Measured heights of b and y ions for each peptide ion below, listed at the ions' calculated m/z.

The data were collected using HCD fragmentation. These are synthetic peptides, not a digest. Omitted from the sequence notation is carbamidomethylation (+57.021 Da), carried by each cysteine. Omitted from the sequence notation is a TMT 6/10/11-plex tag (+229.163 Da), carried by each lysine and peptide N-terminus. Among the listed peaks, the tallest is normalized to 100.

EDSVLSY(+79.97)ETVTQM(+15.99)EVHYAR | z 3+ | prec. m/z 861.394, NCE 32
175.119 23 y1
246.156 19 y2
273.643 4 y4 2+
359.213 4 b1
409.219 33 y3
461.216 5 y7 2+
474.240 14 b2
525.245 4 y8 2+
546.278 42 y4
561.272 12 b3
575.769 21 y9 2+
625.303 8 y10 2+
645.347 19 y5
660.340 55 b4
675.827 5 y11 2+
740.348 3 y12 2+
773.424 100 b5
860.456 30 b6
905.379 3 y14 2+
921.425 19 y7
1049.483 14 y8
1103.486 11 b7
1150.531 33 y9
1204.532 6 b18 2+
1232.529 17 b8
1249.599 6 y10
1333.576 8 b9
1350.647 3 y11

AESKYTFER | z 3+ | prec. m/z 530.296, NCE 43
175.119 100 y1
301.207 14 b1
304.162 5 y2
430.250 13 b2
437.774 42 b4 2+
451.230 10 y3
517.282 5 b3
519.305 25 b5 2+
552.278 10 y4
569.829 24 b6 2+
580.319 9 y7 2+
643.363 6 b7 2+
644.840 7 y8 2+
707.885 19 b8 2+
715.341 9 y5

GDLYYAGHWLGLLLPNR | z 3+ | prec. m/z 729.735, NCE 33
175.119 38 y1
386.215 22 y3
402.219 14 b2
499.299 12 y4
515.303 17 b3
553.777 36 b8 2+
609.859 3 y10 2+
612.383 16 y5
646.817 21 b9 2+
678.366 39 b4
703.359 9 b10 2+
725.467 10 y6
731.869 20 b11 2+
782.488 78 y7
788.411 13 b12 2+
841.429 28 b5
895.572 75 y8
912.466 29 b6
969.488 100 b7
1081.652 49 y9
1106.547 10 b8
1275.732 7 y11

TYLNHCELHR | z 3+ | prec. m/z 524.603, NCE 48
175.119 100 y1
312.178 19 y2
331.218 83 b1
425.262 25 y3
429.737 8 b5 2+
494.281 90 b2
554.305 24 y4
607.365 37 b3
714.335 30 y5
721.408 32 b4
858.467 6 b5

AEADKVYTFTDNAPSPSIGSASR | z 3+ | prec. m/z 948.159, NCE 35
175.119 18 y1
262.151 3 y2
301.207 15 b1
333.188 3 y3
387.709 7 y8 2+
420.220 3 y4
430.250 20 b2
477.242 19 y5
479.751 1 y10 2+
487.290 22 b5 2+
501.287 7 b3
536.824 30 b6 2+
590.326 8 y6
616.314 53 b4
618.355 31 b7 2+
668.879 24 b8 2+
677.358 8 y7
742.414 13 b9 2+
774.410 34 y8
792.937 10 b10 2+
850.451 62 b11 2+
861.442 18 y9
907.472 47 b12 2+
942.991 25 b13 2+
958.495 100 y10
973.572 8 b5
1029.532 22 y11
1035.033 4 b15 2+
1072.640 8 b6
1114.081 11 y19 2+
1143.575 56 y12
1207.114 3 y21 2+
1235.704 5 b7
1258.602 18 y13
1334.679 8 b22 2+
1359.650 18 y14
1506.718 13 y15
1607.766 12 y16
1699.894 3 b11
1770.829 12 y17
1813.937 2 b12
1869.898 3 y18

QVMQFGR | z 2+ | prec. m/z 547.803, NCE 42
175.119 69 y1
232.140 16 y2
358.229 100 b1
379.209 13 y3
457.297 93 b2
507.267 8 y4
588.338 49 b3
638.308 12 y5
716.396 26 b4
737.376 15 y6
863.465 3 b5

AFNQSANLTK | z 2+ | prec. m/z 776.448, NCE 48
301.207 100 b1
376.276 38 y1
448.276 37 b2
477.323 26 y2
562.319 35 b3
590.407 9 y3
690.377 20 b4
704.450 5 y4
775.488 2 y5
777.409 14 b5
848.446 6 b6
862.520 2 y6
962.489 8 b7

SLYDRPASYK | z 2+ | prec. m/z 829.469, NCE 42
317.202 88 b1
376.276 60 y1
430.286 62 b2
475.785 40 y6 2+
539.339 19 y2
593.350 23 b3
626.371 28 y3
697.408 10 y4
708.377 100 b4
794.461 81 y5
864.478 14 b5
950.562 13 y6

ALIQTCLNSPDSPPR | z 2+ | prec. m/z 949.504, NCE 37
175.119 25 y1
272.172 5 y2
301.207 46 b1
369.224 21 y3
414.291 53 b2
456.257 100 y4
527.375 26 b3
655.434 18 b4
668.336 6 y6
755.368 4 y7
756.482 9 b5
869.411 4 y8
916.512 7 b6
982.495 3 y9
1029.596 4 b7
1142.526 5 y10
1143.639 5 b8
1230.671 3 b9
1243.574 9 y11
1371.632 7 y12
1442.751 4 b11
1484.716 5 y13
1597.800 3 y14
1723.889 3 b14